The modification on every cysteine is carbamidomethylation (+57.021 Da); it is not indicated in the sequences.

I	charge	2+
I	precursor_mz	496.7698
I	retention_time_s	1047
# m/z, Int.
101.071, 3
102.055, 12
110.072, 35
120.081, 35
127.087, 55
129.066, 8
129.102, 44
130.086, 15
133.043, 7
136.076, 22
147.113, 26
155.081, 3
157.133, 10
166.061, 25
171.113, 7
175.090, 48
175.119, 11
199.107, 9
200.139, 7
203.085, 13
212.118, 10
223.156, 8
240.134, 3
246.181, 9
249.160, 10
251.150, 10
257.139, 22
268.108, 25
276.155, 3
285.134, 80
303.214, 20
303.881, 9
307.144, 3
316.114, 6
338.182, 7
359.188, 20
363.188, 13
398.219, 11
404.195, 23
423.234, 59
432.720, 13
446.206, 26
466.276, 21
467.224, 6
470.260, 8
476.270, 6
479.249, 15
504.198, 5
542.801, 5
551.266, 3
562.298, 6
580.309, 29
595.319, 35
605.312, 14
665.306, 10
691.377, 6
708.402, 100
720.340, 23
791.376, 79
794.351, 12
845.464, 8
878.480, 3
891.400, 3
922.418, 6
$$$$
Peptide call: FHLEYRK
Est. probability: 99%
Alternatives: nothing close
Modifications: none
Calculated monoisotopic mass: 991.5240 Da
Precursor error: +1.1 ppm
Matched intensity: 48%
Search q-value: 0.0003
Taxon: Homo sapiens
Neutral mass: 991.525 Da
Residues whose order the peaks leave open: none
Interpreted peaks: y5 at 708.402, b2 at 285.134, y6^2 at 423.234, y1-H2O at 129.102, Imm-F at 120.081, Imm-H at 110.072, y4 at 595.319, y1 at 147.113, Imm-Y at 136.076, a2 at 257.139, y3 at 466.276, y2 at 303.214, y1-NH3 at 130.086, Imm-E at 102.055, b3 at 398.219, int. HL at 251.150, int. HL-CO at 223.156, y6 at 845.464, int. LEYR at 562.298, y5-NH3 at 691.377

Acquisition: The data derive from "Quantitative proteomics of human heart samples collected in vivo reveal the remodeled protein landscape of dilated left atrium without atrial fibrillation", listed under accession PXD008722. The sample is from Homo sapiens. Recorded for this sample: material: right atrium biopsy; clinical group: mitral valve regurgitation; fraction: 5. Digest: trypsin. How were the spectra acquired? On Q Exactive, using HCD.